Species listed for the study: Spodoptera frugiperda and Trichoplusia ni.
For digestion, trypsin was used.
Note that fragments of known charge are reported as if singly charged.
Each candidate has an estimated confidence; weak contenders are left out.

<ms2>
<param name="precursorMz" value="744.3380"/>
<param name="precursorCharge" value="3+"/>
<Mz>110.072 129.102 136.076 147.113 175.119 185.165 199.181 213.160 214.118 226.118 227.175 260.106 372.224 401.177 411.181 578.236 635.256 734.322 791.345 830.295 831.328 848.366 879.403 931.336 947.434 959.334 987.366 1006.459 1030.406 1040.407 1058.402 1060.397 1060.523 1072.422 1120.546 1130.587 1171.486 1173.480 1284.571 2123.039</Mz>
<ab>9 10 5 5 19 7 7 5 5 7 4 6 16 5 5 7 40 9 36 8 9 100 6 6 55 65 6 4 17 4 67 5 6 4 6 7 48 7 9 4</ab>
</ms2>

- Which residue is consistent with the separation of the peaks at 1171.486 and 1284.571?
  Gap: 113.085 | Match: leucine or isoleucine (L/I) | Residue mass: 113.084

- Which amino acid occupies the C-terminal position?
  Arginine, R.

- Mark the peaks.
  {"175.12": "y1", "578.24": "y4", "635.26": "y5", "734.32": "y6", "791.35": "y7", "848.37": "y8", "947.43": "y9", "1060.52": "y10", "411.18": "b4", "830.30": "b8", "959.33": "b9", "1058.40": "b10", "1171.49": "b11", "1284.57": "b12", "401.18": "y3-NH3", "1006.46": "y19-NH3++", "931.34": "a9", "1030.41": "a10", "185.17": "internal VL-CO", "199.18": "internal LI-CO", "213.16": "internal VL", "214.12": "internal VGG", "227.18": "internal LI", "110.07": "imm(H)"}

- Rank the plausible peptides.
  AMAHC(cam)GSDEVLIVGGVGC(cam)NER - confident, 99%

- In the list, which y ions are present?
  y1, y4, y5, y6, y7, y8, y9 and y10.

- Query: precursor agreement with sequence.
  Error -0.3 ppm vs. calculated m/z 744.3382.

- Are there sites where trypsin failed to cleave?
  It has none.